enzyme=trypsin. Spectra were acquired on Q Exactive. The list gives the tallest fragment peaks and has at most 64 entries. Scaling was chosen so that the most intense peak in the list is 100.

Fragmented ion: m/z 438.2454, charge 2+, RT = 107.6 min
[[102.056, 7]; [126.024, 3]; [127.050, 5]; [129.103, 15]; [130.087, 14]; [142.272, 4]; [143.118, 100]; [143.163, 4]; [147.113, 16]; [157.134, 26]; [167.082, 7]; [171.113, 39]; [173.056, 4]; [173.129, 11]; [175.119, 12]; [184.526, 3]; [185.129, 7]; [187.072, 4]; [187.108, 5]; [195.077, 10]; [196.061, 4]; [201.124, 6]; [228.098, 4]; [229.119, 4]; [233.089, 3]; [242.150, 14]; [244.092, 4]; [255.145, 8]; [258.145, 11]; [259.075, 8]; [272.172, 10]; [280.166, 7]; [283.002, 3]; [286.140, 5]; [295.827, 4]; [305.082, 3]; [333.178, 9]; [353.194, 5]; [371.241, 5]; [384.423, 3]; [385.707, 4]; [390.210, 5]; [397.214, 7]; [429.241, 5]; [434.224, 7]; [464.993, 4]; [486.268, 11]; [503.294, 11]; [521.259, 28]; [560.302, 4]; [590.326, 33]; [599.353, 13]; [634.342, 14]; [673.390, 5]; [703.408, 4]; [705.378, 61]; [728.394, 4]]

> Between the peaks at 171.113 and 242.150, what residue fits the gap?
gap=71.037; residue=alanine (A); residue mass=71.037

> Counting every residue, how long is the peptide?
It has 9 residues.

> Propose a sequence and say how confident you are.
1) GIAISTGEK [99%]

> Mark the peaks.
102.056: imm(E) | 129.103: y1-18 | 130.087: y1-17 | 143.118: a2 | 147.113: y1 | 157.134: internal-IA-28 | 171.113: b2 | 173.129: internal-IS-28 | 185.129: internal-IA | 187.072: internal-GE | 201.124: internal-IS | 242.150: b3 | 258.145: y2-18 | 333.178: y3 | 353.194: y7^2+ | 429.241: precursor-18^2+ | 434.224: y4 | 521.259: y5 | 634.342: y6 | 705.378: y7

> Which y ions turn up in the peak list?
y1, y3, y4, y5, y6 and y7.

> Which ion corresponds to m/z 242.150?
It is b3 at m/z 242.150: the first 3 residues (GIA), charge 1+.

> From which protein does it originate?
Bm11095 (Bm11095, A0A0K0IQL5), residues 129 to 137.

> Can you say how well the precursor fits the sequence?
The deviation from the calculated m/z of 438.2453 is +0.3 ppm.